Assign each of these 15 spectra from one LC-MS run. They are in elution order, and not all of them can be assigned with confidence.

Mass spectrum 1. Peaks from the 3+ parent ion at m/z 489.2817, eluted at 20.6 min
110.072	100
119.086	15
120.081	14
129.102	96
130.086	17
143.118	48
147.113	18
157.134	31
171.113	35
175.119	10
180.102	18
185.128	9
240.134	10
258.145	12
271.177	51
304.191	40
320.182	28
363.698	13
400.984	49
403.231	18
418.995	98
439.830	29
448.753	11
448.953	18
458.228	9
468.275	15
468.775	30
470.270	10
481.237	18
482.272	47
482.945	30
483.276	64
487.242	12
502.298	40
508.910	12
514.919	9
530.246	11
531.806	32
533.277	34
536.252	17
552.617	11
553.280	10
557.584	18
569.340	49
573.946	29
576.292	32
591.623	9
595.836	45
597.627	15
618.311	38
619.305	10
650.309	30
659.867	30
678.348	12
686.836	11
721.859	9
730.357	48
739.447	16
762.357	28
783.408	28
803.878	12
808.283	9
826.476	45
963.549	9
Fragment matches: y1 +K (147.11), y3 +QQ (403.23), y4 +V (502.30), y5^2+ +H (320.18), y6^2+ +S (363.70), y7 +G (783.41), y8^2+ +L (448.75), b2 +AL (185.13), b4 +RE (470.27), b5 +V (569.34), b7 +LG (739.45), b8 +S (826.48), b9^2+ +H (482.27), b10^2+ +V (531.81), b11^2+ +Q (595.84), b12^2+ +Q (659.87), y1-H2O (129.10), y1-NH3 (130.09), y2-NH3 (258.15), a2 (157.13), parent-H2O^3+ (482.95), parent-NH3^3+ (483.28), int LG-CO (143.12), int LG (171.11), H immonium (110.07)
Peptide: ALREVLGSHVQQK with an M+1 precursor - very high, 99%

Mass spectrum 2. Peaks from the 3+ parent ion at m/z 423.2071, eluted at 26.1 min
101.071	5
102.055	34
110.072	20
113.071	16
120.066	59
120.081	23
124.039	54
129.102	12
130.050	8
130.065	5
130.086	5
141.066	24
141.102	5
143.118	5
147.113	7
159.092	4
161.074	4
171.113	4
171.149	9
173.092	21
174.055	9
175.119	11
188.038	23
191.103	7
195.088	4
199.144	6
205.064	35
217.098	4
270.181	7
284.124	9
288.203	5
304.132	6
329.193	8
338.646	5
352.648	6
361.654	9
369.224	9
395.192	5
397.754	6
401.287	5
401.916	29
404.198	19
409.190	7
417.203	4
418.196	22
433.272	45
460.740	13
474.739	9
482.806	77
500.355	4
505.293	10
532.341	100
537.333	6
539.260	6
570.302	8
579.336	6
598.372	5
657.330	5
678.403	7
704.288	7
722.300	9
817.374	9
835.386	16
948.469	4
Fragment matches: y1 +T (120.07), y2 +A (191.10), b6 (722.30), b6^2+ (361.65), b7 +L (835.39), b7^2+ (418.20), b8 +I (948.47), b8^2+ (474.74), b9^2+ +E (539.26), y1-H2O (102.06), y2-H2O (173.09), b6-H2O (704.29), b6-H2O^2+ (352.65), b7-H2O (817.37), b7-H2O^2+ (409.19), parent-H2O^3+ (417.20), H immonium (110.07), W immonium (159.09)
Peptide: AW[+31.9898]HHGTLIEAT - moderate, 80%

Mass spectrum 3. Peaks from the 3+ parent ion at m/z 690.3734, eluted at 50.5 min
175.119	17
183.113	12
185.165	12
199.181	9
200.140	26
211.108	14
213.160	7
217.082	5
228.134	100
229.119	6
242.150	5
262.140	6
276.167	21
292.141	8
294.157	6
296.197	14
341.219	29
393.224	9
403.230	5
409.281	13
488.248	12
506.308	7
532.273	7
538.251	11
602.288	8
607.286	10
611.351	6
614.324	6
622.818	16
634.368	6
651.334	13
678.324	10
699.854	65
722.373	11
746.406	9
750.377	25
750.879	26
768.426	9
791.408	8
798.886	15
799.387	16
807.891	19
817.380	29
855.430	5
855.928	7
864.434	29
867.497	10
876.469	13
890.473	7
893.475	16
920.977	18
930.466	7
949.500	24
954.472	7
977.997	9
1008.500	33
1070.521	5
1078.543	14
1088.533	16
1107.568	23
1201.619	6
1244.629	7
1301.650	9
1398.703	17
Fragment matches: y1 +R (175.12), y2 +T (276.17), y4 +PD (488.25), y5 +N (602.29), y7 +QS (817.38), y8 +I (930.47), y10 +GT (1088.53), y11 +I (1201.62), b2 +LV (213.16), b3 +Q (341.22), b8 (768.43), b9 +V (867.50), y10-H2O (1070.52), a2 (185.17), int AAV (242.15)
Peptide: LVQAAVEGVIGTIQSNPDTR with an M+1 precursor - very high, 99%

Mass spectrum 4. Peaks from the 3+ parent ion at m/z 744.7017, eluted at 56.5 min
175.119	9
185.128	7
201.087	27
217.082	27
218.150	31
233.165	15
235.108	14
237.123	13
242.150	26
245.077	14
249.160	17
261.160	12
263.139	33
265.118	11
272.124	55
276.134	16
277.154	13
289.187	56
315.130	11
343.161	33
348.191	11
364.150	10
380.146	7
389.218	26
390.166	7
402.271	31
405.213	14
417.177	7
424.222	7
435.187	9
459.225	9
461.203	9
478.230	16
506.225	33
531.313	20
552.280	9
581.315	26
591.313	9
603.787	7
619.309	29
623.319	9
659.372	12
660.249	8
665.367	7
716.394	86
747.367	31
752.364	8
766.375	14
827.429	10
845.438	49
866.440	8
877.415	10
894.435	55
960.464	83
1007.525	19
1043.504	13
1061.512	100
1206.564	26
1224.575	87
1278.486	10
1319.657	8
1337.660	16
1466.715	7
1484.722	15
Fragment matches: y2 +AK (218.15), y3 +A (289.19), y4 +I (402.27), y5 +E (531.31), y6 +Q (659.37), y7 +G (716.39), y8 +E (845.44), y9 +D (960.46), y10 +T (1061.51), y11 +Y (1224.58), y12 +L (1337.66), y13 +F (1484.72), b3 +AAE (272.12), b4 +A (343.16), b5 +Y (506.23), b6 +L (619.31), b7 +Q (747.37), b8 +F (894.44), b9 +L (1007.53), y8-H2O (827.43), y10-H2O (1043.50), y11-H2O (1206.56), y11-H2O^2+ (603.79), y12-H2O (1319.66), y13-H2O (1466.72), b8-NH3 (877.42), a5 (478.23), a6 (591.31), a8 (866.44), int IA (185.13), int AE (201.09), int TD (217.08), int FL-CO (233.17), int AY (235.11), int YT-CO (237.12), int LQ (242.15), int DE (245.08), int YL-CO (249.16), int FL (261.16), int YT (265.12), int QF (276.13), int YL (277.15), int EGQ (315.13), int AYL (348.19), int EAY (364.15), int YTD (380.15), int LQF (389.22), int YLQ (405.21), int FLY (424.22), int AEAY (435.19), int YLQF (552.28)
Peptide: AAEAYLQFLYTDEGQEIAAK with an M+1 precursor - very high, 99%

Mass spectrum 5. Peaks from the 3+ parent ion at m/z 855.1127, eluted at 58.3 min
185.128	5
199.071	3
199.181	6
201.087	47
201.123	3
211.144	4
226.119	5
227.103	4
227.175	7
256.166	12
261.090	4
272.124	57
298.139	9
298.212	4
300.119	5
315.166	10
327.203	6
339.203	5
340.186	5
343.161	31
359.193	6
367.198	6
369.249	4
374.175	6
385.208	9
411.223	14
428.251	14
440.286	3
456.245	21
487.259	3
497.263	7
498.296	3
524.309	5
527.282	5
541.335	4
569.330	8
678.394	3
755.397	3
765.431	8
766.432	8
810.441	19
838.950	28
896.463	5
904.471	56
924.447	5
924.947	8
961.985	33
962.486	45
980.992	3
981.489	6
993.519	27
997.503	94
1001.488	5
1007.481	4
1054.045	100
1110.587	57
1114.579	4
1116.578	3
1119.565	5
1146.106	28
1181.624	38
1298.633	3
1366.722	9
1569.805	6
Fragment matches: y6 (678.39), y7 +S (765.43), y8 +M (896.46), y9 +P (993.52), y9^2+ (497.26), y12 +PYL (1366.72), y14^2+ +PR (810.44), y15^2+ +G (838.95), y16^2+ +M (904.47), y17^2+ +D (961.99), y18^2+ +A (997.50), y19^2+ +L (1054.05), y20^2+ +L (1110.59), y21^2+ +A (1146.11), y22^2+ +A (1181.62), b2 +AE (201.09), b3 +A (272.12), b4 +A (343.16), b5 +L (456.25), b6 +L (569.33), b8 +AD (755.40), b15 (1569.81), a4 (315.17), a5 (428.25), a6 (541.34), int AL (185.13), int LL-CO (199.18), int LP (211.14), int LL (227.18), int AAL (256.17), int ALL (298.21), int AALL (369.25), int EAAL (385.21), y7 iso1 (766.43), y17^2+ iso1 (962.49)
Peptide: AEAALLADMGPRPYLPMSGLVAYR with an M+1 precursor - very high, 99%

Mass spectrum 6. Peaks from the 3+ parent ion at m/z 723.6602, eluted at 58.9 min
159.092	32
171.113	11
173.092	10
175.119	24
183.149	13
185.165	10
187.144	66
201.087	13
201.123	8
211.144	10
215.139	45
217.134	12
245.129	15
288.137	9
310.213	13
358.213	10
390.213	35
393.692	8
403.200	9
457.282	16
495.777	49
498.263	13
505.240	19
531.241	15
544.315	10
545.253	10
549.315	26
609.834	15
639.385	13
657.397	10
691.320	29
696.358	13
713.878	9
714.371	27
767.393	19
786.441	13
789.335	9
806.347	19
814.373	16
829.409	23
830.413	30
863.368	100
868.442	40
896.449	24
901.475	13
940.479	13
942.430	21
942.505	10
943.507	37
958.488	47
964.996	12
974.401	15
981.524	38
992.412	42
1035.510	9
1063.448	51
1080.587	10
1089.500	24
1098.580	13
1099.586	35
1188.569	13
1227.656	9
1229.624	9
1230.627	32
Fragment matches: y3 +GWK (390.21), y4 +D (505.24), y5 +W (691.32), y6 +D (806.35), y7 +G (863.37), y8 +E (992.41), y9 +A (1063.45), b2 +FP (245.13), b3 +I (358.21), b4 +V (457.28), b5 +S (544.32), b6 +I (657.40), b7 +E (786.44), b8 +D (901.48), b9 +G (958.49), y8-H2O (974.40), b6-H2O (639.39), b9-H2O (940.48), a2 (217.13), int PIV (310.21), W immonium (159.09)
Peptide: FPIVSIEDGM[+15.9949]AEGDWDGWK with an M+1 precursor - very high, 99%

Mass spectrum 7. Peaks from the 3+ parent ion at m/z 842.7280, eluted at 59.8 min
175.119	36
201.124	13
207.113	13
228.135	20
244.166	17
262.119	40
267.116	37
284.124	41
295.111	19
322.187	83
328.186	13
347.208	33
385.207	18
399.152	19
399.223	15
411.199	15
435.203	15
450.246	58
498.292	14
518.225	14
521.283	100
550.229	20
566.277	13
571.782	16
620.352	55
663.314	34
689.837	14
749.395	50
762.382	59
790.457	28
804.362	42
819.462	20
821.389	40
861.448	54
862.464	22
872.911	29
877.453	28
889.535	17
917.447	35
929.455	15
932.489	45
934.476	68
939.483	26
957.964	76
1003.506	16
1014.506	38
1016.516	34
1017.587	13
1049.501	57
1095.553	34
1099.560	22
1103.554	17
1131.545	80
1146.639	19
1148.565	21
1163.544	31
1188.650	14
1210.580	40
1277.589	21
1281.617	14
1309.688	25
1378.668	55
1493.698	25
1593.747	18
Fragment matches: y1 +R (175.12), y2 +F (322.19), y4 +GA (450.25), y5 +A (521.28), y6 +V (620.35), y7 +E (749.40), y8 +Q (877.45), y9 +G (934.48), y10 +N[+0.9840] (1049.50), y11 +N (1163.54), y12 +N (1277.59), b3 +FGG (262.12), y9-NH3 (917.45), int GGL (228.14)
Peptide: FGGLTASAFYSFNNN[+0.9840]GQEVAGAFR - very high, 99%

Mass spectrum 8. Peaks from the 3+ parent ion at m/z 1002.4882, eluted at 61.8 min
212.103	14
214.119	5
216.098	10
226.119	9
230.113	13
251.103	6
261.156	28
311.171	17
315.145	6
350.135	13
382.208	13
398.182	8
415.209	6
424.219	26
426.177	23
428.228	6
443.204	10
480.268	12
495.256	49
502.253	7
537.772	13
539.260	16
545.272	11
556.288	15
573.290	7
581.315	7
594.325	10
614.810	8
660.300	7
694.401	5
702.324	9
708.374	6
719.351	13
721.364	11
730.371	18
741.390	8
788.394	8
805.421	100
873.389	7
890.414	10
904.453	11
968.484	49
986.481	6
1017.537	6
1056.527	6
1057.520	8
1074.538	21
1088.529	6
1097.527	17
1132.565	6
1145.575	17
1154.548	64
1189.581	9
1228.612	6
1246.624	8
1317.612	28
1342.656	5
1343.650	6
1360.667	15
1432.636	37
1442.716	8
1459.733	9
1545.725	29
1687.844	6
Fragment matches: y2 +NK (261.16), y3 +Y (424.22), y4 +A (495.26), y5 +V (594.33), y6 +N (708.37), y7 +P (805.42), y8 +Y (968.48), y9 +E (1097.53), y10 +G (1154.55), y11 +Y (1317.61), y12 +D (1432.64), y13 +L (1545.73), b4 (443.20), b5 +L (556.29), b6 +Y (719.35), b9 +GGG (890.41), b11 +LA (1074.54), b12 +A (1145.58), b13 +T (1246.62), b14 +N (1360.67), b15 +V (1459.73), b17 +LD (1687.84), y7-NH3 (788.39), b4-NH3 (426.18), b5-NH3 (539.26), b6-NH3 (702.32), b9-NH3 (873.39), b10-NH3 (986.48), b11-H2O (1056.53), b11-NH3 (1057.52), b13-H2O (1228.61), b14-H2O (1342.66), b14-NH3 (1343.65), b15-NH3 (1442.72), a4 (415.21), int PN (212.10), int NV (214.12), int TN (216.10), int PNV (311.17), int AGW (315.15), int YGE (350.14), int PNVA (382.21), int AGWL (428.23), int PNVAY (545.27)
Peptide: QAGWLYGGGLAATNVLDYGEYPNVAYNK with an M+1 precursor - very high, 99%

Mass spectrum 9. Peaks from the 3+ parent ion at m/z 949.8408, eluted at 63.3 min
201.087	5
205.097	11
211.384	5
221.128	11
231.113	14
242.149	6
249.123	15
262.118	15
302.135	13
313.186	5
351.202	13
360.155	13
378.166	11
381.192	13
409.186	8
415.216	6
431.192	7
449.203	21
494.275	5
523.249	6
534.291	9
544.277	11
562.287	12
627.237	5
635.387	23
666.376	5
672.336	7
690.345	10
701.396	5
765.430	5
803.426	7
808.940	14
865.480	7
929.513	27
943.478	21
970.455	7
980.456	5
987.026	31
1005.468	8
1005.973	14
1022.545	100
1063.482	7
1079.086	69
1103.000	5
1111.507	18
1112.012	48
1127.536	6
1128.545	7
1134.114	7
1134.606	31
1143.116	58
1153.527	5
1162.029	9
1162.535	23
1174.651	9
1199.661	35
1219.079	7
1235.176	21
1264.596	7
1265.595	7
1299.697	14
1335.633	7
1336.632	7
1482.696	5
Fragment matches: y5 (635.39), y10 (1174.65), y12^2+ +AR (701.40), y13^2+ +Q (765.43), y14^2+ +S (808.94), y15^2+ +L (865.48), y16^2+ +Q (929.51), y17^2+ +D (987.03), y18^2+ +A (1022.55), y19^2+ +I (1079.09), y20^2+ +Q (1143.12), y21^2+ +L (1199.66), y22^2+ +A (1235.18), y23^2+ +E (1299.70), b2 +FT (249.12), b3 +E (378.17), b4 +A (449.20), b5 +L (562.29), b6 +Q (690.35), b7 +I (803.43), y20-H2O^2+ (1134.11), y20-NH3^2+ (1134.61), b2-H2O (231.11), b3-H2O (360.16), b4-H2O (431.19), b5-H2O (544.28), b6-H2O (672.34), a2 (221.13), a5 (534.29), int EA (201.09), int LQ (242.15), int TEA (302.14), int ALQ (313.19), int TEAL (415.22)
Peptide: FTEALQIADQLSQARPEVVDFVTLR with an M+1 precursor - very high, 99%

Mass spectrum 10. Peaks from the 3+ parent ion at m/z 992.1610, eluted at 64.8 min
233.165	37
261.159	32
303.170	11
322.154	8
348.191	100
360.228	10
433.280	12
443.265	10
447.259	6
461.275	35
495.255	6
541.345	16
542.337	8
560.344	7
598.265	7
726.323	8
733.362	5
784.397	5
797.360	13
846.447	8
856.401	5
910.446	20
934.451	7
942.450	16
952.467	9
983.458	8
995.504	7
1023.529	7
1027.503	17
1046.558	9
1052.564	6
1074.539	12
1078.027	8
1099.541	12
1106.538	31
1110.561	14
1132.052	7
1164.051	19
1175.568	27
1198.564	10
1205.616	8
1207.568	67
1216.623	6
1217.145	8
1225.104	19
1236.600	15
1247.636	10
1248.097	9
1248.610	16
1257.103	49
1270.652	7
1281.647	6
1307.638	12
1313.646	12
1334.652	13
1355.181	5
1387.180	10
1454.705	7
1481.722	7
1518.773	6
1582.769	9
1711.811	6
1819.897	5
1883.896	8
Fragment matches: y2 +M[+15.9949]R (322.15), y4 +FE (598.27), y5 +Q (726.32), y6 +A (797.36), y7 +L (910.45), y8 +I (1023.53), y9 +S (1110.56), y11 +SH (1334.65), y12 +F (1481.72), y13 +T (1582.77), y14 +E (1711.81), y14^2+ (856.40), y16 +TA (1883.90), y16^2+ (942.45), y18^2+ +GI (1027.50), y19^2+ +T (1078.03), y20^2+ +G (1106.54), y21^2+ +D (1164.05), y22^2+ +S (1207.57), y23^2+ +V (1257.10), y24^2+ +I (1313.65), y25^2+ +F (1387.18), b3 +TVF (348.19), b4 +I (461.28), b5 +V (560.34), y6-CH4SO (733.36), y7-CH4SO (846.45), y9-CH4SO (1046.56), y11-CH4SO (1270.65), y13-CH4SO (1518.77), y16-CH4SO (1819.90), y18-CH4SO^2+ (995.50), y20-CH4SO^2+ (1074.54), y21-CH4SO^2+ (1132.05), y22-CH4SO^2+ (1175.57), y22-H2O^2+ (1198.56), y23-CH4SO^2+ (1225.10), y23-H2O^2+ (1248.10), y24-CH4SO^2+ (1281.65), y25-CH4SO^2+ (1355.18), b4-H2O (443.27), b5-H2O (542.34), a4 (433.28), int FI-CO (233.17), int FI (261.16), int VFI (360.23), int FIVS (447.26)
Peptide: TVFIVSDGTGITAETFSHSILAQFEM[+15.9949]R with an M+1 precursor - very high, 99%

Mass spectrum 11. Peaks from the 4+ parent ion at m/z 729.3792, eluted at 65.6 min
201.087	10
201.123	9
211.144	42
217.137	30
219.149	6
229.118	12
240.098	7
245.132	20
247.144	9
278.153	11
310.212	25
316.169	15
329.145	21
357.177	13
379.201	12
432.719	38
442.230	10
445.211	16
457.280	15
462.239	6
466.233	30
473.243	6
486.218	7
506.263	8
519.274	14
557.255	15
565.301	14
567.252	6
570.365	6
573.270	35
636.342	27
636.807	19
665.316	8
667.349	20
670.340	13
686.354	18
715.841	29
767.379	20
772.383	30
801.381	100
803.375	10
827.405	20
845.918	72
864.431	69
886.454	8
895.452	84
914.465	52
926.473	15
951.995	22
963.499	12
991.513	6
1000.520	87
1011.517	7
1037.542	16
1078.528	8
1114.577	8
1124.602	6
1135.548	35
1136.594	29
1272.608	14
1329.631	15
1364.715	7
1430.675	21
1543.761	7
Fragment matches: y2 +MK (278.15), y3 +T (379.20), y4 +S (466.23), y5 +V (565.30), y6 +A (636.34), y7 +M (767.38), y8 +P (864.43), y8^2+ (432.72), y9 +V (963.50), y10 +D (1078.53), y11 +G (1135.55), y12 +H (1272.61), y12^2+ (636.81), y13 +G (1329.63), y13^2+ (665.32), y14 +T (1430.68), y14^2+ (715.84), y15 +I (1543.76), y15^2+ (772.38), y16^2+ +F (845.92), y17^2+ +V (895.45), y18^2+ +I (952.00), y19^2+ +P (1000.52), y19^3+ (667.35), y21^2+ +DI (1114.58), b2 +ML (245.13), b3 +A (316.17), b4 +E (445.21), b5 +Q (573.27), b6 +I (686.35), b7 +D (801.38), b8 +I (914.47), b9 +P (1011.52), b10 +I (1124.60), y9-H2O^2+ (473.24), y17-H2O^2+ (886.45), y19-H2O^2+ (991.51), a2 (217.14), int AE (201.09), int ID-CO (201.12), int IP (211.14), int VF-CO (219.15), int ID (229.12), int VF (247.14), int PIV (310.21), int AEQ (329.15), int QID (357.18), int LAEQ (442.23), int PIVF (457.28), int EQID (486.22), int PIVFI (570.37)
Peptide: MLAEQIDIPIVFITGHGDVPMAVSTMK with an M+1 precursor - very high, 99%

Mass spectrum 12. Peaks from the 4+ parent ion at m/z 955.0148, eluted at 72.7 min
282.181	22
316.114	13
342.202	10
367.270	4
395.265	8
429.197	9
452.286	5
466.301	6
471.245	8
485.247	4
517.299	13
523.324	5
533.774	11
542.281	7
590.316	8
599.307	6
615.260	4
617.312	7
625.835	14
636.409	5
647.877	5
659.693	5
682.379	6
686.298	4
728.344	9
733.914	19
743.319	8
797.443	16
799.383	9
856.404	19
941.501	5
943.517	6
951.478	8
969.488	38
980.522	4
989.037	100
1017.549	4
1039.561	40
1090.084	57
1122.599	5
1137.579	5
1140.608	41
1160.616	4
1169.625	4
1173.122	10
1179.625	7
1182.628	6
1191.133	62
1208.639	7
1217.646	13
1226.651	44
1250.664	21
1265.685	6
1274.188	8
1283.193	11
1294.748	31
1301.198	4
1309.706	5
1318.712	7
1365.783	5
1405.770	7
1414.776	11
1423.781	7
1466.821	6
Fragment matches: y3 +WRR (517.30), y10 (1169.63), y13 +ALL (1466.82), y13^2+ (733.91), y18^2+ (989.04), y18^3+ (659.69), y19^2+ +T (1039.56), y20^2+ +T (1090.08), y21^2+ +T (1140.61), y22^2+ +T (1191.13), y23^2+ +A (1226.65), y24^2+ +I (1283.19), y25^2+ +A (1318.71), y27^2+ +PL (1423.78), b3 +LID (342.20), b4 +E (471.25), b5 +A (542.28), b6 +G (599.31), b7 +E (728.34), b8 +A (799.38), b9 +G (856.40), b10 +L (969.49), b12 +PL (1179.63), b13 +A (1250.66), y11-NH3 (1265.69), y18-NH3^2+ (980.52), y22-NH3^2+ (1182.63), y23-H2O^2+ (1217.65), y24-H2O^2+ (1274.19), y25-H2O^2+ (1309.71), y27-H2O^2+ (1414.78), b10-H2O (951.48), int PLA (282.18), int DEA (316.11), int LPLA (395.27), int IDEA (429.20), int PLAIA (466.30)
Peptide: LIDEAGEAGLPLAIATTTTPANLDALLQAPLGADWRR with an M+2 precursor - very high, 99%

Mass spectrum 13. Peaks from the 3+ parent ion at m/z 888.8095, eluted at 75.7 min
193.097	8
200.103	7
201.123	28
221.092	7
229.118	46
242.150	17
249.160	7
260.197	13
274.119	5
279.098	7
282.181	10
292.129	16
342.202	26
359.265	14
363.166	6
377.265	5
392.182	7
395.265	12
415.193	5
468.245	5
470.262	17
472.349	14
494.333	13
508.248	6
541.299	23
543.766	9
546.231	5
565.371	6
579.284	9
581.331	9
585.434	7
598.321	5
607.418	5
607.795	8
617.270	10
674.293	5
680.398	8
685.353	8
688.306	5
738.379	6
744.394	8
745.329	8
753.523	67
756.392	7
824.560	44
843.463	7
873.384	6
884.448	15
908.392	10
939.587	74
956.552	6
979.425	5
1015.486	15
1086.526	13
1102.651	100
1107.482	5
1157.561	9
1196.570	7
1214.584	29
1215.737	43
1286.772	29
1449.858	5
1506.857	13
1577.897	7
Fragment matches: y2 +LK (260.20), y3 +V (359.27), y4 +L (472.35), y5 +L (585.43), y7 +PA (753.52), y7^2+ (377.27), y8 +A (824.56), y9 +D (939.59), y10 +Y (1102.65), y11 +L (1215.74), y12 +A (1286.77), y14 +GY (1506.86), y15 +A (1577.90), b2 +DL (229.12), b3 +L (342.20), b4 +Q (470.26), b5 +A (541.30), b6 +G (598.32), b7 +S (685.35), b8 +A (756.39), b9 +Q (884.45), b10 +M (1015.49), b11 +A (1086.53), b12 +A (1157.56), b13 +G (1214.58), b8-H2O (738.38), b13-H2O (1196.57), a2 (201.12), int GY-CO (193.10), int QA (200.10), int GY (221.09), int LQ (242.15), int YD (279.10), int PAL (282.18), int AGY (292.13), int AAGY (363.17), int LYD (392.18), int PALL (395.27), int PALLV (494.33), int PALLVL (607.42)
Peptide: DLLQAGSAQMAAGYALYDAPALLVLK with an M+1 precursor - very high, 99%

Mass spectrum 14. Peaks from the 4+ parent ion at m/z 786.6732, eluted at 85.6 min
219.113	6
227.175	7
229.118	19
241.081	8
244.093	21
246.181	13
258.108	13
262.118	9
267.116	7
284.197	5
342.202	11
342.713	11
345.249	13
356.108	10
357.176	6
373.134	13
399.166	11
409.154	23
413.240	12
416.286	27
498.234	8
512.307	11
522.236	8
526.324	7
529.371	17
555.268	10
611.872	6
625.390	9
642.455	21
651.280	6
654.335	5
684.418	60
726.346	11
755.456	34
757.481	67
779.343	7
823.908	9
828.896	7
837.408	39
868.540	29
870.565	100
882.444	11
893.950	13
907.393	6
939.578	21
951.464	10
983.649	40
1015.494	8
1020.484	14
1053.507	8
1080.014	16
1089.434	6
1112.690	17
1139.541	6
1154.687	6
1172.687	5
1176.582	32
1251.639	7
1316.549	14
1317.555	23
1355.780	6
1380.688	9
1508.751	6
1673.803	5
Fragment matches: y2 +VK (246.18), y3 +V (345.25), y4 +A (416.29), y5 +L (529.37), y6 +L (642.46), y7 +D (757.48), y8 +L (870.57), y9 +I (983.65), y10 +E (1112.69), y12 +DQ (1355.78), b2 +FN (262.12), b3 +M[+15.9949] (409.15), b4 +I (522.24), b5 +E (651.28), b6 +Q (779.34), b7 +Q (907.39), b8 +I (1020.48), b9 +R (1176.58), b13 (1673.80), b13^2+ (837.41), b14^2+ +L (893.95), b15^2+ +D (951.46), b16^2+ +Q (1015.49), b17^2+ +E (1080.01), y11-H2O^2+ (611.87), b13-NH3^2+ (828.90), int IL (227.18), int LD (229.12), int DQ (244.09), int EQ (258.11), int LAV (284.20), int ILD (342.20), int LDQ (357.18), int DQE (373.13), int PWD (399.17), int DLLA (413.24), int PWDV (498.23), int RPWD (555.27), int PWDVLD (726.35)
Peptide: FNM[+15.9949]IEQQIRPWDVLDQEILDLLAVVK with an M+2 precursor - very high, 99%

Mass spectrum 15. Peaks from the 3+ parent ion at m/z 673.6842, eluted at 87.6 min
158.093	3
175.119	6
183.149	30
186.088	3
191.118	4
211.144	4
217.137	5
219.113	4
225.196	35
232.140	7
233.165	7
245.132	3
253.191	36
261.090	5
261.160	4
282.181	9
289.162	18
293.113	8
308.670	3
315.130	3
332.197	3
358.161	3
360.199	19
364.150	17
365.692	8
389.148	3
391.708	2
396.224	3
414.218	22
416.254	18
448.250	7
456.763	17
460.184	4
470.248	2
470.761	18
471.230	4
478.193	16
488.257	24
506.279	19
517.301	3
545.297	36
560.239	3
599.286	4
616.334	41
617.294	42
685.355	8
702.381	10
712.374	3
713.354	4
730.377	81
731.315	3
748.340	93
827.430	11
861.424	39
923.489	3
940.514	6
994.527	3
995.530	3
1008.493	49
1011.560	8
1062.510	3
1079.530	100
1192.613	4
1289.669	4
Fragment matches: y1 +R (175.12), y2 +G (232.14), y3 +G (289.16), y4 +A (360.20), y5 +Q (488.26), y6 +E (617.29), y7 +M (748.34), y8 +L (861.42), y9 +F (1008.49), y10 +A (1079.53), y11 +I (1192.61), y12 +P (1289.67), b2 +[+26.0157]-LL (253.19), b3 +Y (416.25), b4 +E (545.30), b5 +A (616.33), b6 +N (730.38), b7 +P (827.43), b8 +I (940.51), b9 +A (1011.56), y1-NH3 (158.09), y5-NH3 (471.23), y6-H2O (599.29), y7-NH3 (731.32), y10-NH3 (1062.51), b6-NH3 (713.35), b8-NH3 (923.49), b9-NH3 (994.53), a2 (225.20), a4 (517.30), a6 (702.38), int PI-CO (183.15), int AN (186.09), int AF-CO (191.12), int PI (211.14), int LM-CO (217.14), int AF (219.11), int FL-CO (233.17), int LM (245.13), int ME (261.09), int FL (261.16), int PIA (282.18), int YE (293.11), int EAN (315.13), int IAF (332.20), int YEA (364.15), int MEQ (389.15), int ANPI (396.22), int MEQA (460.18), int YEAN (478.19), b9-NH3 iso1 (995.53)
Peptide: [+26.0157]-LLYEANPIAFLMEQAGGR - high, 85%

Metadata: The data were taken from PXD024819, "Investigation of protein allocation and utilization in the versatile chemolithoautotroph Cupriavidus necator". The sample comes from Cupriavidus necator H16. Experimental condition: strain: H16 (DSM 428); genome: GCA_000009285.2; material: whole cells; setting: chemostat steady state; medium: minimal medium, ammonium limitation (fructose carbon source); dilution rate: 0.20 per hour. The proteins were cleaved with trypsin. The instrument was Q Exactive HF, and the fragmentation method was HCD.